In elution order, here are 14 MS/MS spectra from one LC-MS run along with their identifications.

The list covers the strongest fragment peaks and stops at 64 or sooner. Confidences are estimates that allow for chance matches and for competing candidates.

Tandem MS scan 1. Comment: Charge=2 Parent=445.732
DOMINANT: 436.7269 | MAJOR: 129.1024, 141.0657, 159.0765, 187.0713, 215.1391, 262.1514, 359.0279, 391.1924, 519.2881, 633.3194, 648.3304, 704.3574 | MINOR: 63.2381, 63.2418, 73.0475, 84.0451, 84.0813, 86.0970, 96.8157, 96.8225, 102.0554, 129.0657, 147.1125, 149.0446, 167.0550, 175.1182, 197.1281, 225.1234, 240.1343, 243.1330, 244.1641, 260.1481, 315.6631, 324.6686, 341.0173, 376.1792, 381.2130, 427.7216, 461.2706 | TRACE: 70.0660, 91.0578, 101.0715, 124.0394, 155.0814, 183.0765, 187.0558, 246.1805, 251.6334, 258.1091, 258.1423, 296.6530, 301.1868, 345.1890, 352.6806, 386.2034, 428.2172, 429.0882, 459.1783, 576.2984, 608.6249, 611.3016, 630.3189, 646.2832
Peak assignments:
84.0451	immonium E-H2O
84.0813	immonium K-NH3
86.0970	immonium L/I
102.0554	a1
175.1182	y1
215.1391	a2
225.1234	b2-H2O
240.1343	int EK-H2O
243.1330	b2
251.6334	y4-NH3++
258.1423	int EK
260.1481	y4++
262.1514	y2
315.6631	y5-H2O++
324.6686	y5++
381.2130	y6++
391.1924	y3
436.7269	p-H2O++
519.2881	y4
611.3016	b5-H2O
630.3189	y5-H2O
648.3304	y5
Sequences that fit:
* EIEKESR (confidence 0.99)
Matched intensity: 48%
Observed mass: 889.449 Da

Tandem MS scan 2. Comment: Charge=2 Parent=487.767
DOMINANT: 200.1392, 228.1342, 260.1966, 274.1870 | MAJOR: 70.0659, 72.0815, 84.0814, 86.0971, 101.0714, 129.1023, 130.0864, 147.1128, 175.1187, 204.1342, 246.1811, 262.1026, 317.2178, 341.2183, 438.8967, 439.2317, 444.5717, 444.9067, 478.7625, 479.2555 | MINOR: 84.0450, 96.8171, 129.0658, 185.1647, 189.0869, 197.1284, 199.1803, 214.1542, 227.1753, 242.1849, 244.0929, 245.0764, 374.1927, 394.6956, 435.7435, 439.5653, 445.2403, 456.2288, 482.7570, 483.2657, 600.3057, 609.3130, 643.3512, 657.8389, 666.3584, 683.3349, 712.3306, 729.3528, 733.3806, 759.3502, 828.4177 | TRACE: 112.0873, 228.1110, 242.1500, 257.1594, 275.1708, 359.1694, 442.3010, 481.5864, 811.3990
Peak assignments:
72.0815	immonium V
84.0450	immonium E-H2O
84.0814	immonium K-NH3
86.0971	immonium L/I
101.0714	a1
112.0873	immonium R-NH3
129.1023	y1-H2O
130.0864	y1-NH3
147.1128	y1
214.1542	a2
242.1500	b2
246.1811	y2
359.1694	int SRD
478.7625	p-H2O++
479.2555	p-NH3++
600.3057	b5
712.3306	b6-NH3
729.3528	b6
733.3806	y6
811.3990	b7-NH3
828.4177	b7
Sequences that fit:
* QLSRDEVK (confidence 0.95)
Matched intensity: 31%
Observed mass: 973.519 Da

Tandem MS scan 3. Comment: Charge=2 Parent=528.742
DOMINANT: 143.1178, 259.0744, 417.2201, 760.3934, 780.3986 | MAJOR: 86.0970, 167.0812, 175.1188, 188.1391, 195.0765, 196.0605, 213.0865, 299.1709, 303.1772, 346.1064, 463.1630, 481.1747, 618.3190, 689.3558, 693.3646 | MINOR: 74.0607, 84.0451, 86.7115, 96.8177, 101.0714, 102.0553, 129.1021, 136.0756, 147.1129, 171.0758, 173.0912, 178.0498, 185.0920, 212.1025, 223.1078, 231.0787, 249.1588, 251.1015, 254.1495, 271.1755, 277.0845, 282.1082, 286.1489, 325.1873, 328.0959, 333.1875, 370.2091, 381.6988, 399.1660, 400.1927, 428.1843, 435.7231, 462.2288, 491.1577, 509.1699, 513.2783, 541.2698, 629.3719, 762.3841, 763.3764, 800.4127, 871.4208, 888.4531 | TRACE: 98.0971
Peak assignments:
84.0451	immonium E-H2O
86.0970	immonium L/I
101.0714	immonium Q
102.0553	a1
136.0756	immonium Y
175.1188	y1
213.0865	b2-CH4SO
223.1078	int SY-CO
251.1015	int SY
259.0744	b2-H2O
277.0845	b2
286.1489	y2-NH3
303.1772	y2
346.1064	b3-H2O
381.6988	y6-H2O++
400.1927	y3-NH3
417.2201	y3
509.1699	b4-H2O
513.2783	y4-NH3
693.3646	y5
762.3841	y6-H2O
763.3764	y6-NH3
780.3986	y6
Sequences that fit:
* EM[Oxidation]SYINQR (confidence 0.99)
Matched intensity: 47%
Observed mass: 1055.469 Da

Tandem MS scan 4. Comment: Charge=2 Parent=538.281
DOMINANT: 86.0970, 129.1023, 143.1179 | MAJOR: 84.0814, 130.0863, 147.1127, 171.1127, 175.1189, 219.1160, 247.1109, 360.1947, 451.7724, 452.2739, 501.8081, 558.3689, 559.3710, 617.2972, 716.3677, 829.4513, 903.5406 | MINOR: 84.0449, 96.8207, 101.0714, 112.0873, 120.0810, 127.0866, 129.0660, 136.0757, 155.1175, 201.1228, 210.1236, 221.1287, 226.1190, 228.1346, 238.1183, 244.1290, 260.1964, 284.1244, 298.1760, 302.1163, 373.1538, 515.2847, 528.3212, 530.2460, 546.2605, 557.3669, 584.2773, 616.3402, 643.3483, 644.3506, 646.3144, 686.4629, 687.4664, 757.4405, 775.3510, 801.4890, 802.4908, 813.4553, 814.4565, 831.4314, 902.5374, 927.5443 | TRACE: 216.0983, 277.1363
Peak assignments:
84.0449	immonium E-H2O
86.0970	immonium L/I
112.0873	immonium R-NH3
175.1189	y1
219.1160	a2
228.1346	int VAG
247.1109	b2
360.1947	b3
546.2605	y5
617.2972	y6
716.3677	y7
829.4513	y8
Sequences that fit:
* M[Oxidation]VLVAGANER (confidence 0.99)
Matched intensity: 25%
Observed mass: 1074.547 Da

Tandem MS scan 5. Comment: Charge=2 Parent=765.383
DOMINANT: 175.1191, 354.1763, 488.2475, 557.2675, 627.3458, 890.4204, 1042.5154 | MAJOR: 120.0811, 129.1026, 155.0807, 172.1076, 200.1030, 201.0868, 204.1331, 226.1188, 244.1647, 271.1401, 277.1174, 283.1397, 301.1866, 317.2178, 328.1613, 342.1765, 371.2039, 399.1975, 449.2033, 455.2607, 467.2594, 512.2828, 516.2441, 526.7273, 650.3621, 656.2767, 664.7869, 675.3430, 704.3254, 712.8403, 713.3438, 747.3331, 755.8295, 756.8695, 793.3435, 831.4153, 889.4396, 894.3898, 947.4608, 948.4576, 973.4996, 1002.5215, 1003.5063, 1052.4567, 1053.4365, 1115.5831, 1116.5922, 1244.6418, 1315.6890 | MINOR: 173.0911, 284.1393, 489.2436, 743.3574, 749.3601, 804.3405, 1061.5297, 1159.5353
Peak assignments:
175.1191	y1
354.1763	b3-NH3
371.2039	b3
488.2475	y4
557.2675	b5
704.3254	y6
756.8695	p-NH3++
973.4996	y9
1042.5154	b10
Sequences that fit:
* RVDADGVITDTPDR (confidence 0.90)
Matched intensity: 25%
Observed mass: 1528.751 Da

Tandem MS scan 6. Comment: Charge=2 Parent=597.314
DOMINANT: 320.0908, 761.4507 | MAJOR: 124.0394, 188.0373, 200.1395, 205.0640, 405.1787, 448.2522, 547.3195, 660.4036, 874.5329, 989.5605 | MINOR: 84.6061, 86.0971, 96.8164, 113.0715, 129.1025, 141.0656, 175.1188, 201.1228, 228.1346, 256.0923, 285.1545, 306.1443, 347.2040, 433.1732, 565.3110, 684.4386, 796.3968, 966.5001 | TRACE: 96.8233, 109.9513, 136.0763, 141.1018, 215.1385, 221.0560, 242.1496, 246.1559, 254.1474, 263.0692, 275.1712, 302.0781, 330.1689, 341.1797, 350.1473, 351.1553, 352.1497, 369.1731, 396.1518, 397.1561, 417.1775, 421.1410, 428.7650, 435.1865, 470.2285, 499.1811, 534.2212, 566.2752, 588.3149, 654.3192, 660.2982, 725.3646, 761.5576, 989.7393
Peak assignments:
86.0971	immonium L/I
141.0656	b2-CH4SO
175.1188	y1
201.1228	int VT
205.0640	b2
215.1385	int IT
246.1559	y2
256.0923	b3-CH4SO
263.0692	int M[Oxidation]D
302.0781	b3-H2O
320.0908	b3
347.2040	y3
405.1787	a4
428.7650	y8-H2O++
433.1732	b4
448.2522	y4
534.2212	b5
547.3195	y5
565.3110	p-CH4SO++
660.4036	y6
761.4507	y7
874.5329	y8
989.5605	y9
Sequences that fit:
* GM[Oxidation]DITIVTTAR (confidence 0.99)
Matched intensity: 68%
Observed mass: 1192.613 Da

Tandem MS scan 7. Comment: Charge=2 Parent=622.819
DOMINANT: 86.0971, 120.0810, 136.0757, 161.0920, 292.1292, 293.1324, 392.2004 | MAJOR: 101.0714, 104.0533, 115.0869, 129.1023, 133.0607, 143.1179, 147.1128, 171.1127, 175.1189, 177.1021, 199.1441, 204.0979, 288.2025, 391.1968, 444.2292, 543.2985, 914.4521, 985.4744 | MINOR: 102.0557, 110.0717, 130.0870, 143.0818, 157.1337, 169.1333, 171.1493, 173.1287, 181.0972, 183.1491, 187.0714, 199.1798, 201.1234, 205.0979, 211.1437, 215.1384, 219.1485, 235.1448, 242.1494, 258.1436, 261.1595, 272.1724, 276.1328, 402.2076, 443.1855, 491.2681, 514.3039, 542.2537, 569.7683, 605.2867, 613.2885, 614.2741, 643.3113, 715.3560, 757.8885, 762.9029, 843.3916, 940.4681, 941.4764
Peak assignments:
86.0971	immonium L/I
101.0714	immonium Q
104.0533	immonium M
115.0869	a2
143.0818	b2
161.0920	y2
242.1494	y3-H2O
444.2292	b5
543.2985	b6
914.4521	b9
985.4744	b10
Sequences that fit:
* AAMGLVDQQAVAA (confidence 0.99)
Matched intensity: 26%
Observed mass: 1243.623 Da

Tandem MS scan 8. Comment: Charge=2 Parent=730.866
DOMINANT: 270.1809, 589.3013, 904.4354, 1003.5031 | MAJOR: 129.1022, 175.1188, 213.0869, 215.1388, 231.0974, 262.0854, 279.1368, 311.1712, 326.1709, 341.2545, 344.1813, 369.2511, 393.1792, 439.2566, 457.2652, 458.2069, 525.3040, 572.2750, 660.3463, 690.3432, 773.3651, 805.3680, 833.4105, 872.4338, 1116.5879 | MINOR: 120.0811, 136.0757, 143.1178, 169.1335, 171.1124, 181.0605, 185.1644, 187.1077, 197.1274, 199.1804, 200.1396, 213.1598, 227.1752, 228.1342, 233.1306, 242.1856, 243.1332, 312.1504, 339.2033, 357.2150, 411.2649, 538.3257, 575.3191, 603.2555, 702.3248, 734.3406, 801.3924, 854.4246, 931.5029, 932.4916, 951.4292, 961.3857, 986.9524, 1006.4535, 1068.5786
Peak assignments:
129.1022	a2
215.1388	y2-CH4SO
242.1856	a3
270.1809	b3
279.1368	y2
311.1712	int PVN
341.2545	a4
357.2150	int GIVS
369.2511	b4
393.1792	y3
458.2069	int PVNM[Oxidation]
525.3040	b6-H2O
572.2750	y5-NH3
589.3013	y5
801.3924	b8
854.4246	b9-H2O
872.4338	b9
Sequences that fit:
* VGIVSSEEAPVNM[Oxidation]I (confidence 0.90)
Matched intensity: 37%
Observed mass: 1459.717 Da
Likely co-fragmented peptide: ETILVVDDEASIR, 2+, precursor 730.38. Ions: y1 175.1188, b2 231.0974, b3 344.1813, b4 457.2652, y6 690.3432, y7 805.3680, y8 904.4354, y9 1003.5031, y10 1116.5879

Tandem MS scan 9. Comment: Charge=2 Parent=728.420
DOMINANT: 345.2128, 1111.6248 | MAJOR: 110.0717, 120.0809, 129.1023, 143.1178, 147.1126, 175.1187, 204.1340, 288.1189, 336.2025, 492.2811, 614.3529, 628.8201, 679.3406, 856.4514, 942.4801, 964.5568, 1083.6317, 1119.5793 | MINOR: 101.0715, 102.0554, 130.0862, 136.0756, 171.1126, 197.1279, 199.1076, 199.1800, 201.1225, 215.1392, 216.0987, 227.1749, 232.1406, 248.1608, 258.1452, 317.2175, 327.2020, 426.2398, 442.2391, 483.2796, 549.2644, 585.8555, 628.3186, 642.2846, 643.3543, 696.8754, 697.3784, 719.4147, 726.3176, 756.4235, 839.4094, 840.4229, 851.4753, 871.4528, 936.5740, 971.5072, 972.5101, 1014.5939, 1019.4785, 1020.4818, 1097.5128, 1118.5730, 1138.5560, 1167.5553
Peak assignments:
120.0809	immonium F
129.1023	y1-H2O
130.0862	y1-NH3
143.1178	a2
147.1126	y1
171.1126	b2
199.1076	int PT
248.1608	y2
258.1452	a3
327.2020	y3-H2O
345.2128	y3
426.2398	b9++
442.2391	b4
492.2811	y4
585.8555	y11++
719.4147	p-H2O++
851.4753	b9
964.5568	b10
1014.5939	y10
1083.6317	a11
1111.6248	b11
Sequences that fit:
* GIDRPAIGALFPTK (confidence 0.99)
Matched intensity: 50%
Observed mass: 1454.825 Da
Likely co-fragmented peptide: VVHFEIDPAEIGK, 2+, precursor 727.39. Ions: y2 204.1340, y3 317.2175, b3 336.2025, y6 614.3529, b7 840.4229, y9 971.5072, y10 1118.5730

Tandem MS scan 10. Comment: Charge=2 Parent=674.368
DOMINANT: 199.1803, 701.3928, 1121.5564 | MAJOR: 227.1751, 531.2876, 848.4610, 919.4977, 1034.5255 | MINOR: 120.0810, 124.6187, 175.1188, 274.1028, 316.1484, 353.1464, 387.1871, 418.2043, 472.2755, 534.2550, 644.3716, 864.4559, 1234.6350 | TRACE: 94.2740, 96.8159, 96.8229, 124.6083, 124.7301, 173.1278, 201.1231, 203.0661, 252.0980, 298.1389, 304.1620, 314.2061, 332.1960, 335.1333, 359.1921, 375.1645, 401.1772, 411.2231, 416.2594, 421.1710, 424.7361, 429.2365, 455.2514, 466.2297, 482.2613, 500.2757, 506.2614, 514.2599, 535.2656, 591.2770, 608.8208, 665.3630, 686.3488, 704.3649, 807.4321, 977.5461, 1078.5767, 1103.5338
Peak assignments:
120.0810	immonium F
173.1278	int LS-CO
175.1188	y1
199.1803	a2
201.1231	int LS
203.0661	int SD
227.1751	b2
274.1028	int SDA
298.1389	int LSD-H2O
304.1620	y2
314.2061	b3
316.1484	int LSD
387.1871	int LSDA
401.1772	y3-NH3
411.2231	b4-H2O
418.2043	y3
421.1710	int SDAF
424.7361	y7++
429.2365	b4
472.2755	a5
482.2613	b5-H2O
500.2757	b5
514.2599	y4-NH3
531.2876	y4
608.8208	y11-H2O++
644.3716	y5
665.3630	p-H2O++
686.3488	b7-H2O
701.3928	y6
704.3649	b7
848.4610	y7
919.4977	y8
1034.5255	y9
1121.5564	y10
1234.6350	y11
Sequences that fit:
* ILSDAFGLINER (confidence 0.99)
Matched intensity: 88%
Observed mass: 1346.721 Da

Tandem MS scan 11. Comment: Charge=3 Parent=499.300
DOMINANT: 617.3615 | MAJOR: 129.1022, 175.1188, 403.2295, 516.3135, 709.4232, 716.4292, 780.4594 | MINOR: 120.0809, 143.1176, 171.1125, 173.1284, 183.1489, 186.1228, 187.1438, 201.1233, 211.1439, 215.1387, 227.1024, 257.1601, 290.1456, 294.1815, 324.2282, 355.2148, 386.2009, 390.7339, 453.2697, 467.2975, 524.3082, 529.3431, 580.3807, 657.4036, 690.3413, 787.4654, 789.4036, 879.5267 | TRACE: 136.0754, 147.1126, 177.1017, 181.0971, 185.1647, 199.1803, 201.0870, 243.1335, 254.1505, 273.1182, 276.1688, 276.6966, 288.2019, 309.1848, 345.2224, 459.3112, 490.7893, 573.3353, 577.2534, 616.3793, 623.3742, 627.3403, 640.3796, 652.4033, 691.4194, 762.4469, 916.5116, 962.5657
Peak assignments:
120.0809	b3-H2O++
143.1176	int AV-CO
171.1125	int AV
173.1284	int VT-CO
175.1188	y1
183.1489	int PL-CO
186.1228	int GK
187.1438	int TL-CO
201.0870	int EA
201.1233	int VT
211.1439	int PL
215.1387	int TL
243.1335	int LE
257.1601	b3
273.1182	y2-NH3
290.1456	y2
309.1848	y5++
324.2282	int PLL
355.2148	b7++
386.2009	y3-NH3
390.7339	b8++
403.2295	y3
453.2697	int PLLE
467.2975	b5
490.7893	b10++
516.3135	y4
524.3082	int PLLEA
580.3807	b6
617.3615	y5
623.3742	int PLLEAV
691.4194	b7-H2O
709.4232	b7
716.4292	y6
762.4469	b8-H2O
780.4594	b8
787.4654	y7
879.5267	b9
916.5116	y8
962.5657	b10-H2O
Sequences that fit:
* AGKPLLEAVTLIDR (confidence 0.99)
Matched intensity: 83%
Observed mass: 1494.878 Da

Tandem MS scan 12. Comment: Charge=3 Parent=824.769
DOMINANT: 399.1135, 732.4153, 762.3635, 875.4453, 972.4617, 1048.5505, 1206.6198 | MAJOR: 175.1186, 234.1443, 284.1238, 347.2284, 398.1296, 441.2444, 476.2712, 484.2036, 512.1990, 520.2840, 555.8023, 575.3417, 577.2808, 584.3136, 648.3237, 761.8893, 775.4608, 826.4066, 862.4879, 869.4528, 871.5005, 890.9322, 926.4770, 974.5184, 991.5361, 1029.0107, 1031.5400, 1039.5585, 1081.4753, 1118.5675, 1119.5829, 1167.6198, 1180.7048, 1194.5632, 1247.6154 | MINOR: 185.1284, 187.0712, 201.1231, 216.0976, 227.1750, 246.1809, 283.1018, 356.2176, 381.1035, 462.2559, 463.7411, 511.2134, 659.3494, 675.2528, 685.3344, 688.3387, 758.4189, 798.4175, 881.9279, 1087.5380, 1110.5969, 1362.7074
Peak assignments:
185.1284	b2
216.0976	int SAG
246.1809	y2
441.2444	b5
476.2712	y4
520.2840	b6-H2O
575.3417	y5
685.3344	b7
775.4608	y7
798.4175	b8
862.4879	y8
869.4528	b9
926.4770	b10
991.5361	y9
1039.5585	b11
1048.5505	y10
1110.5969	b12
1119.5829	y11
1167.6198	b13
1206.6198	y12
1362.7074	y14
Sequences that fit:
* LAAANPM[Oxidation]LAGLAGVSAGESSLVTEVK (confidence 0.99)
Matched intensity: 35%
Observed mass: 2471.285 Da

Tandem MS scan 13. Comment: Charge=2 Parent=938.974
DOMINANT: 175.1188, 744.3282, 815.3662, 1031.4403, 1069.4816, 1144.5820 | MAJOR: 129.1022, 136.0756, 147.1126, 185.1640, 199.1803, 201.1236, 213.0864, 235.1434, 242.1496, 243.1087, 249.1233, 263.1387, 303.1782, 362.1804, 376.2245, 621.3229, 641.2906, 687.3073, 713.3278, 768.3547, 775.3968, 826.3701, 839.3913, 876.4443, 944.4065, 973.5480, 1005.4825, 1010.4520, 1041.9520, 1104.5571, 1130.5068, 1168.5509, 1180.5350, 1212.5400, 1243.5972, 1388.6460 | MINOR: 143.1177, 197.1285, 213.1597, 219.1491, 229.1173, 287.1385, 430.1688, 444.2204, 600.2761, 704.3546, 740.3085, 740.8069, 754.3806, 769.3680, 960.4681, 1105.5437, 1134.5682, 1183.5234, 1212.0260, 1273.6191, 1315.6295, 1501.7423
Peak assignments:
136.0756	immonium Y
175.1188	y1
235.1434	a2
263.1387	b2
376.2245	b3
1144.5820	y10
1273.6191	y11
1388.6460	y12
1501.7423	y13
Sequences that fit:
* VYLLDEPMSNLDAQLR (confidence 0.90)
Matched intensity: 18%
Observed mass: 1875.933 Da

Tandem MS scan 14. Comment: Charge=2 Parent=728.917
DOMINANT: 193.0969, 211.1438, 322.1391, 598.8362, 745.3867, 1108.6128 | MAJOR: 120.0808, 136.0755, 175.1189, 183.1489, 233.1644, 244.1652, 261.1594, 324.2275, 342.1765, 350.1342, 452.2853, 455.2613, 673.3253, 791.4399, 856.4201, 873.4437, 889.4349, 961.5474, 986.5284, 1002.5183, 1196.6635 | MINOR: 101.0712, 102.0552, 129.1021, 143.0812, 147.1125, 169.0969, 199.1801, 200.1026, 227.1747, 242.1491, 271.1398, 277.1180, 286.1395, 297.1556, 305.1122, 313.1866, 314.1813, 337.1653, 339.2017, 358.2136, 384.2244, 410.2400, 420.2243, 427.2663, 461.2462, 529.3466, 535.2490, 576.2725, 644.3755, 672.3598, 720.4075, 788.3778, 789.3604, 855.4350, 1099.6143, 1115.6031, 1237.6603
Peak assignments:
101.0712	immonium Q
120.0808	immonium F
129.1021	y1-H2O
147.1125	y1
233.1644	a2
261.1594	b2
324.2275	int PLI
339.2017	int IQP
358.2136	b3
420.2243	y3
452.2853	int PLIQ
535.2490	y4
598.8362	y10++
745.3867	y6
855.4350	y7-H2O
856.4201	y7-NH3
873.4437	y7
986.5284	y8
1099.6143	y9
1196.6635	y10
Sequences that fit:
* LFPLIQPLDWSK (confidence 0.99)
Matched intensity: 35%
Observed mass: 1455.819 Da

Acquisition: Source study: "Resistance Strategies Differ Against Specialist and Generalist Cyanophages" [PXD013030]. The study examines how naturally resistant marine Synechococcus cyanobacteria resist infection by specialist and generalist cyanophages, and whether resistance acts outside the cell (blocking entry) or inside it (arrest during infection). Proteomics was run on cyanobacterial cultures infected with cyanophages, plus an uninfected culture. The sample: organism: Synechococcus; treatment: uninfected. Proteins were digested with trypsin. The fragmentation method was HCD, and the measurements were made on Q Exactive.